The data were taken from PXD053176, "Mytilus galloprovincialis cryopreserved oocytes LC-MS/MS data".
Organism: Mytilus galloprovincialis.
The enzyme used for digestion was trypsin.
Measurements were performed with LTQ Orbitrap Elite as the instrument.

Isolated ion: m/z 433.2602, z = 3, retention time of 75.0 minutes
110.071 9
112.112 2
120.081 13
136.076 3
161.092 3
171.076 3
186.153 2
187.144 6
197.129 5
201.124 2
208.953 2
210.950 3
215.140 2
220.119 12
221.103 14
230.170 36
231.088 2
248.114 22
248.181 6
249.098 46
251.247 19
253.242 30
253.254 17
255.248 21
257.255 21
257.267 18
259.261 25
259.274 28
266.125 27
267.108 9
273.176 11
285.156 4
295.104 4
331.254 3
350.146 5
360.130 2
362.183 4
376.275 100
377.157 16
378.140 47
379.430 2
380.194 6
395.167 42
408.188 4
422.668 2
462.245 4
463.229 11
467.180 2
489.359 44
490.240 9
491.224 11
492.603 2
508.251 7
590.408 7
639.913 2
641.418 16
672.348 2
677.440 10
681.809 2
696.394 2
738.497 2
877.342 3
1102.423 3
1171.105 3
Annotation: {"376.28": "y1+ +K[TMT6plex]", "489.36": "y2+ +L", "590.41": "y3+ +T", "677.44": "y4+ +S", "266.13": "b2+ +QH", "395.17": "b3+ +E", "508.25": "b4+ +I", "248.11": "b2-H2O+", "249.10": "b2-NH3+", "377.16": "b3-H2O+", "378.14": "b3-NH3+", "490.24": "b4-H2O+", "491.22": "b4-NH3+", "187.14": "TL-CO internal", "197.13": "TL-H2O internal", "201.12": "IS internal", "215.14": "TL internal", "267.11": "HE internal", "362.18": "HEI-H2O internal", "380.19": "HEI internal", "110.07": "H immonium", "230.17": "whole tag"}
First choice: QHEIISTLK[TMT6plex]
ID confidence: very high
Lower-ranked matches: nothing close
Elemental formula: C55[13C]4H101N14[15N]O17
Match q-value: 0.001